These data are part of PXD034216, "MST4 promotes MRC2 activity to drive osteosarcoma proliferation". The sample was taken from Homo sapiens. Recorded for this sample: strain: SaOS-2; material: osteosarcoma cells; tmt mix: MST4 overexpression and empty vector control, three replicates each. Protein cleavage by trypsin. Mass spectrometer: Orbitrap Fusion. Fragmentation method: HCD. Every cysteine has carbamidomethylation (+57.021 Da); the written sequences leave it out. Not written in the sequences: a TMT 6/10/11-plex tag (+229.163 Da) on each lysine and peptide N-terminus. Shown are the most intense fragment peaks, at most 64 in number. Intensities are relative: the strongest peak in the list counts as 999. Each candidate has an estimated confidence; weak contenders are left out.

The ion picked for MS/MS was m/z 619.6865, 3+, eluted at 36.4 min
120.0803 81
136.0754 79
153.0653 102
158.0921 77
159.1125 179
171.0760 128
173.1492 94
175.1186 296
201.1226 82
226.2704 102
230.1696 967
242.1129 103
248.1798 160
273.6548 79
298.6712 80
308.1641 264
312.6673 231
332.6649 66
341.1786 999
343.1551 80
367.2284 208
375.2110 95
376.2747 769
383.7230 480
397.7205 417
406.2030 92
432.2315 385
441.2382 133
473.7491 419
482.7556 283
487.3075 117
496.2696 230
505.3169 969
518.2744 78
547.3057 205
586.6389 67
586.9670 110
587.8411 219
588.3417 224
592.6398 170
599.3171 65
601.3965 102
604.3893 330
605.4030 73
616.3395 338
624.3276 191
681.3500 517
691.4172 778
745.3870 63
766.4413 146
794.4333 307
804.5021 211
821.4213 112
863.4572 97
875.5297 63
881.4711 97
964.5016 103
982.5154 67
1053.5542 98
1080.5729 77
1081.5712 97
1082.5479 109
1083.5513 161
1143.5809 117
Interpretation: HEQGLSTALSVEK, probability 99%
Modified residues: only the fixed ones | Formula: C75[13C]8H139N19[15N]2O26 | Mass error: -1.7 ppm | Bonds covered: 12 of 12 | Protein match: Splicing factor 45 (RBM17, Q96I25) | Measured neutral mass: 1856.038 Da | Order taken from the database: none
Marked peaks: 376.2747 [y1]; 505.3169 [y2]; 604.3893 [y3]; 691.4172 [y4]; 804.5021 [y5]; 875.5297 [y6]; 367.2284 [b1]; 496.2696 [b2]; 624.3276 [b3]; 312.6673 [b3++]; 681.3500 [b4]; 341.1786 [b4++]; 794.4333 [b5]; 397.7205 [b5++]; 881.4711 [b6]; 441.2382 [b6++]; 982.5154 [b7]; 1053.5542 [b8]; 487.3075 [y2-H2O]; 332.6649 [b4-NH3++]; 863.4572 [b6-H2O]; 432.2315 [b6-H2O++]; 964.5016 [b7-H2O]; 482.7556 [b7-H2O++]; 518.2744 [b8-H2O++]; 766.4413 [a5]; 201.1226 [internal LS]; 230.1696 [whole tag]